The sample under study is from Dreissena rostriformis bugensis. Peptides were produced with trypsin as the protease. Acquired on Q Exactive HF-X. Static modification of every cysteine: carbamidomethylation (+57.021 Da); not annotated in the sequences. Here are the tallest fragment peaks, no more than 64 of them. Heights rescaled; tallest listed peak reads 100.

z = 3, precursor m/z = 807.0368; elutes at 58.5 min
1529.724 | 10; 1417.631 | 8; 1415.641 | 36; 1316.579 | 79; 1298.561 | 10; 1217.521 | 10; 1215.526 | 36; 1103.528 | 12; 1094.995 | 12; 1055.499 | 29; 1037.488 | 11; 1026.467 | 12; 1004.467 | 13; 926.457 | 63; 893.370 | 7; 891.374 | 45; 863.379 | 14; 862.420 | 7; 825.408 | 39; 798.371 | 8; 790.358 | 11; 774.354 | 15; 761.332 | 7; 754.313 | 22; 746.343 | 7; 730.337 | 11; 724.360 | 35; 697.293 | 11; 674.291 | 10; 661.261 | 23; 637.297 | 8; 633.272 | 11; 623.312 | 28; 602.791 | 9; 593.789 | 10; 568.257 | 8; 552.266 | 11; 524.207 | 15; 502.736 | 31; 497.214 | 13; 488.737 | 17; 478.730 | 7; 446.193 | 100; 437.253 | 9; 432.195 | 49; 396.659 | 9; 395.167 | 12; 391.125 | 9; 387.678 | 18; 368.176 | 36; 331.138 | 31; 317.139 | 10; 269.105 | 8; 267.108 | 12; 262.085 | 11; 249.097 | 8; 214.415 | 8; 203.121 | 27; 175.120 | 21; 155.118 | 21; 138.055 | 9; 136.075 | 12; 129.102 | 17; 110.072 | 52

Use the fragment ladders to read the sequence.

Precursor m/z 807.0368, charge 3+, neutral mass 2418.089 Da.

Take water plus a proton (19.018) as the start and read the y series from the C-terminus:
y1 175.120: +156.102 = R
y3 437.253: +262.133 = a gap consistent with V + Y
y5 623.312: +186.059 = a gap consistent with A + D, or E + G
y6 724.360: +101.048 = T
y7 825.408: +101.048 = T
y8 926.457: +101.049 = T
y9 1055.499: +129.042 = E
y10 1215.526: +160.027 = C(+57.02)
y11 1316.579: +101.053 = T
y12 1415.641: +99.062 = V
Going from the last y ion to the whole peptide (MH+): 1003.45 = a stretch that the mass alone does not identify

Take a proton (1.007) as the start and read the b series from the N-terminus:
b ion 368.176: +367.169 = a stretch that the mass alone does not identify
b ion 497.214: +129.038 = E
b ion 568.257: +71.043 = A
b ion 697.293: +129.036 = E
b ion 754.313: +57.020 = G
b ion 891.374: +137.061 = H
b ion 1004.467: +113.093 = L/I
b ion 1103.528: +99.061 = V

What the steps support is (367.169 Da)EAEGHLVTCETTT(186.059 Da)(262.133 Da)R; they leave the rest open. Read L as L or I.

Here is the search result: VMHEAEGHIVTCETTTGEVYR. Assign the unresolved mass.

367.169 Da is VMH, whose residues add up to 367.168.
186.059 Da is GE, whose residues add up to 186.064.
262.133 Da is VY, whose residues add up to 262.132.
Its calculated mass is 2418.094 Da, and the precursor gives 2418.089.

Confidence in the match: almost certain, 99%
Annotated peaks: y1 (175.120) | y3 (437.253) | y5 (623.312) | y6 (724.360) | y7 (825.408) | y8 (926.457) | y9 (1055.499) | y10 (1215.526) | y11 (1316.579) | y12 (1415.641) | y18++ (1026.467) | y19++ (1094.995) | y19+++ (730.337) | b3 (368.176) | b4 (497.214) | b5 (568.257) | b6 (697.293) | b7 (754.313) | b8 (891.374) | b8++ (446.193) | b9 (1004.467) | b9++ (502.736) | b10 (1103.528) | b10++ (552.266) | b11++ (602.791) | y9-H2O (1037.488) | y11-H2O (1298.561) | b11-H2O++ (593.789) | a2 (203.121) | a8 (863.379) | internal-HE-H2O (249.097) | internal-TC (262.085) | internal-HE (267.108) | internal-MH (269.105) | internal-TCE (391.125) | internal-AEGH (395.167) | imm. H (110.072) | imm. Y (136.075)